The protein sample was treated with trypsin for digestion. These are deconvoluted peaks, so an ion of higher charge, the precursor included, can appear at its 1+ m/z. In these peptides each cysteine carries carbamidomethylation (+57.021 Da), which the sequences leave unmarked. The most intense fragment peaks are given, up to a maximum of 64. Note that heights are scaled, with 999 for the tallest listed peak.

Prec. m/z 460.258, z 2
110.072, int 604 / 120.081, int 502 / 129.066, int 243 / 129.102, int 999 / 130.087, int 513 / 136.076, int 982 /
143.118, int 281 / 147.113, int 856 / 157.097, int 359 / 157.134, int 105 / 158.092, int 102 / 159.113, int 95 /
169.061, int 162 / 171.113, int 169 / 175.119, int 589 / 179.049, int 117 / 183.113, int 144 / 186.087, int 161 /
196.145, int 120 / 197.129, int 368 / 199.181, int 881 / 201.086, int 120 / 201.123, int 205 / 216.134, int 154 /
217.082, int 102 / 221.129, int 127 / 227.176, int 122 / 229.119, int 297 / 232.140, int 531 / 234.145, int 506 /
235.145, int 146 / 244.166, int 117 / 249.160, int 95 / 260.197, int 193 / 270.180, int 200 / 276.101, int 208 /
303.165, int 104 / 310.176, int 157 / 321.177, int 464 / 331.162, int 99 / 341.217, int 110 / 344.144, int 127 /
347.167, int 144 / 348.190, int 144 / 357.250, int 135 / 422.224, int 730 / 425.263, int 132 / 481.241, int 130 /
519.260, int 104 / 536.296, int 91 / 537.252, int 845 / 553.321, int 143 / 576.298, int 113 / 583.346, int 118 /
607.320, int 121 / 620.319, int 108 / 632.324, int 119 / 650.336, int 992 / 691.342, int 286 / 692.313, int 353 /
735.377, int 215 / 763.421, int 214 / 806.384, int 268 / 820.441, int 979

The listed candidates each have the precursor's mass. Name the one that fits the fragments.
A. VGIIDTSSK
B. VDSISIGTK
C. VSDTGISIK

A; VGIIDTSSK. Totals of matched b and y ions: 10 for A, 2 for B and 3 for C.

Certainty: 99%
Annotated peaks:
129.102: a2
130.087: y1-NH3
143.118: internal-GI-CO
147.113: y1
157.097: b2
171.113: internal-GI
199.181: internal-II-CO
201.123: internal-ID-CO
216.134: y2-H2O
217.082: internal-DT
227.176: internal-II
229.119: internal-ID
234.145: y2
270.180: b3
303.165: y3-H2O
321.177: y3
422.224: y4
537.252: y5
632.324: y6-H2O
650.336: y6
763.421: y7
820.441: y8